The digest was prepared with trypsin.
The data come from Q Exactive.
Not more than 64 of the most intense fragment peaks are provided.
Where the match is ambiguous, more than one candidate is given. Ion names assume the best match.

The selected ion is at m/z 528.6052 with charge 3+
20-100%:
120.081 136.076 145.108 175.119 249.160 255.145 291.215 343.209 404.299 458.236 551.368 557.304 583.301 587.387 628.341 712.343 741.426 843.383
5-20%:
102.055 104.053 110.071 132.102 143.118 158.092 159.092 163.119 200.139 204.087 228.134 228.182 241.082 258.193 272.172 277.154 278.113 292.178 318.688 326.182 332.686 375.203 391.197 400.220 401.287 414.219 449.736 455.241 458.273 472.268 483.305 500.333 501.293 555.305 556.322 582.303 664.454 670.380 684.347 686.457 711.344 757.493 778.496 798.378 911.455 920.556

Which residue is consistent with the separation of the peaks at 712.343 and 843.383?
Observed 131.040, residue mass 131.040, matched to methionine (M).

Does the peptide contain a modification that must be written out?
Yes. Present: an iTRAQ 4-plex tag on the N-terminus.

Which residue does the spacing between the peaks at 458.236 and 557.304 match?
The gap equals 99.068 and corresponds to valine (V), which has a residue mass of 99.068.

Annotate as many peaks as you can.
175.119 y1 +R, 272.172 y2 +P, 343.209 y3 +A, 458.236 y4 +D, 557.304 y5 +V, 628.341 y6 +A, 741.426 y7 +L, 292.178 b1 +[+144.1021]-F, 455.241 b2 +Y, 583.301 b3 +Q, 712.343 b4 +E, 843.383 b5 +M, 158.092 y1-NH3, 255.145 y2-NH3, 326.182 y3-NH3, 555.305 a3, 684.347 a4, 102.055 imm. E, 104.053 imm. M, 120.081 imm. F, 136.076 imm. Y, 145.108 cleaved tag

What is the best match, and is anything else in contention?
* [+144.1021]-FYQEMLAVDAPR 0.99

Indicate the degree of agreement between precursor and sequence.
Calculated m/z 528.6051 implies an error of +0.1 ppm.

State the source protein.
Insulin-degrading enzyme (Ide, Q9JHR7), residues 939 to 950.

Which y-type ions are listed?
y1, y2, y3, y4, y5, y6 and y7.